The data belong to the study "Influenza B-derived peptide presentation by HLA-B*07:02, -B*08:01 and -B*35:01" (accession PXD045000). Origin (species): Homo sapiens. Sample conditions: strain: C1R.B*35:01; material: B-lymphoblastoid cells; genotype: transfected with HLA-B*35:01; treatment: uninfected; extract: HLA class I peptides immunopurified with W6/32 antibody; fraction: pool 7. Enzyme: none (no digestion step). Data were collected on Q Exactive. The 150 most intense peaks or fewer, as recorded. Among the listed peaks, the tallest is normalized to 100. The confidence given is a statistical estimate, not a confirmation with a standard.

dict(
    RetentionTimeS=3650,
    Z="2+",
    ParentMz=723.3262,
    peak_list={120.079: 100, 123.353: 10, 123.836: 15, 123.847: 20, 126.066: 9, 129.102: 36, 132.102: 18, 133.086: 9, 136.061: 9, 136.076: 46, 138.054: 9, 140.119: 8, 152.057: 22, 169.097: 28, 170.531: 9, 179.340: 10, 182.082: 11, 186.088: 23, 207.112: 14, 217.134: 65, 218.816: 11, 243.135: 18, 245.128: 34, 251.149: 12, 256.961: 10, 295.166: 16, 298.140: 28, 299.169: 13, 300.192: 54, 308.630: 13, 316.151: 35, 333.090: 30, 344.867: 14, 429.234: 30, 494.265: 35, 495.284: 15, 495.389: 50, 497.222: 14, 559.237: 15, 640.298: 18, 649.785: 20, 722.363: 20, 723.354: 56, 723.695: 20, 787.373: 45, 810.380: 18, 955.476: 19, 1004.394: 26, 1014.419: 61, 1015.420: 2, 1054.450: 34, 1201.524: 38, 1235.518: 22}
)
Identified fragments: 182.082 y1 +Y; 295.166 y2 +I; 810.380 y6; 1054.450 y8 +ED; 1201.524 y9 +F; 649.785 y10^2 +P; 245.128 b2 +FP; 1014.419 b8; 217.134 a2; 120.079 Imm-F; 136.076 Imm-Y; 1015.420 b8 13C
Best match: FPFEDYSQHIY (prob. 99%)
Modifications: none; Formula: C70H88N14O20; Theoretical neutral mass: 1444.6299 Da; Matched intensity: 34%; Backbone bonds with an ion: 7 of 10; From protein: Formin-binding protein 1-like (FNBP1L, Q5T0N5); Neutral mass: 1444.638 Da